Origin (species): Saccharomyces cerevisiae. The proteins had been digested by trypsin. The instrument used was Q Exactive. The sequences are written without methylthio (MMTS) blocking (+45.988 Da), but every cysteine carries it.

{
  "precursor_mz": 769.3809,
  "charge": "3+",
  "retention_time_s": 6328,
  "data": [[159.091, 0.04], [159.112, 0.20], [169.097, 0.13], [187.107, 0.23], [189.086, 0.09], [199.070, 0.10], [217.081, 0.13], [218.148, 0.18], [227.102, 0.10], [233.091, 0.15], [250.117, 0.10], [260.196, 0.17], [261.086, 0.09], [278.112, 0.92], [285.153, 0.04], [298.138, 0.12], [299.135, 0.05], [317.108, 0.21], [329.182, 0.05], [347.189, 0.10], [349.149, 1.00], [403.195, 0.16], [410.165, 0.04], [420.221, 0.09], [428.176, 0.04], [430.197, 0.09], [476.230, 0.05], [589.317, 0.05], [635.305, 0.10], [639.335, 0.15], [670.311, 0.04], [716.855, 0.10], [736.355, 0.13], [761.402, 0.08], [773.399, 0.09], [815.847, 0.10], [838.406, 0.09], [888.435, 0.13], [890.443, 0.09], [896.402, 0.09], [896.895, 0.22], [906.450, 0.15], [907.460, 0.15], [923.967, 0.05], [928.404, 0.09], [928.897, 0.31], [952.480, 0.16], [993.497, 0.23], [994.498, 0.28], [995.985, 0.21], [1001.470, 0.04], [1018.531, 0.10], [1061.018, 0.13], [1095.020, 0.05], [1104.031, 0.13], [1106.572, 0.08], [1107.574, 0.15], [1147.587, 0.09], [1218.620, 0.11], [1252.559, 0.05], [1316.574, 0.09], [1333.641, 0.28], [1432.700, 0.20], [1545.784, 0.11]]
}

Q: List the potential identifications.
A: VSESGATELVDAEKETALEEAK
Chance of being right: 99%

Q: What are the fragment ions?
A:
1333.641	y12
187.107	b2
995.985	y19++
1432.700	y13
159.112	a2
218.148	y2
952.480	y18++
736.355	y21+++
1104.031	y21++
888.435	y16++
169.097	b2-H2O
298.138	b3-H2O
1545.784	y14
1218.620	y11
1018.531	y9
347.189	y3
716.855	y13++
1147.587	y10
890.443	y8
773.399	y14++
761.402	y7
329.182	y3-H2O
589.317	y5
923.967	y17++
476.230	y4
1095.020	y21-H2O++